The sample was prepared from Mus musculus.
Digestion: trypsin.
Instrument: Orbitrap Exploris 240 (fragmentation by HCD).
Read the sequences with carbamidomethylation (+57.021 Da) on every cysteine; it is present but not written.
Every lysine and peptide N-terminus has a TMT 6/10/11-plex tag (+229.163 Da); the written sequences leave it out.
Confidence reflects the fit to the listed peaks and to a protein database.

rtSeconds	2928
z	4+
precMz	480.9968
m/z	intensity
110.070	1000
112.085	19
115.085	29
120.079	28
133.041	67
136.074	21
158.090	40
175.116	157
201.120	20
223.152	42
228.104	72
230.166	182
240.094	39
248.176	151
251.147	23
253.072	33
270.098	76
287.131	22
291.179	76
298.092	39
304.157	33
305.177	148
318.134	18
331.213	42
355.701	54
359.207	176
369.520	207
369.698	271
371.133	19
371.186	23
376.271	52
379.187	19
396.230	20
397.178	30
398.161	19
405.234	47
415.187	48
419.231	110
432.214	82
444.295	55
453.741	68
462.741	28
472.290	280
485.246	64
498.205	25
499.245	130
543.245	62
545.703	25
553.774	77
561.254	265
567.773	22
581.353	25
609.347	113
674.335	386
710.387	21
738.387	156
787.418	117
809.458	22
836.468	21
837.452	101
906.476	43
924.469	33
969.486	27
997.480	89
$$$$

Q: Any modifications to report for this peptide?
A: No, nothing to report.

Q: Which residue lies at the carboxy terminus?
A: Arginine, symbol R.

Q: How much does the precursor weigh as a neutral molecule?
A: Applying (m/z − 1.00728) × 4 yields 1919.958 Da.

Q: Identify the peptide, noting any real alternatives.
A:
1) ELHEVCHLLEQER (confidence 90%)

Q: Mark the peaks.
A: imm(H) = 110.070 | imm(R-NH3) = 112.085 | imm(C(cam)) = 133.041 | y1-NH3 = 158.090 | y1 = 175.116 | int. LH-CO = 223.152 | tag ion = 230.166 | int. LH = 251.147 | int. CH-CO = 270.098 | y2-NH3 = 287.131 | int. CH = 298.092 | y2 = 304.157 | b3++ = 305.177 | a1 = 331.213 | b1 = 359.207 | b4++ = 369.698 | int. LEQ = 371.186 | y3-NH3 = 415.187 | b5++ = 419.231 | y3 = 432.214 | a2 = 444.295 | y7-H2O++ = 453.741 | y7++ = 462.741 | b2 = 472.290 | b6++ = 499.245 | y4-H2O = 543.245 | y4 = 561.254 | b7++ = 567.773 | a3 = 581.353 | b3 = 609.347 | y5 = 674.335 | a4 = 710.387 | b4 = 738.387 | y6 = 787.418 | a5 = 809.458 | b5 = 837.452 | y7 = 924.469 | a6 = 969.486 | b6 = 997.480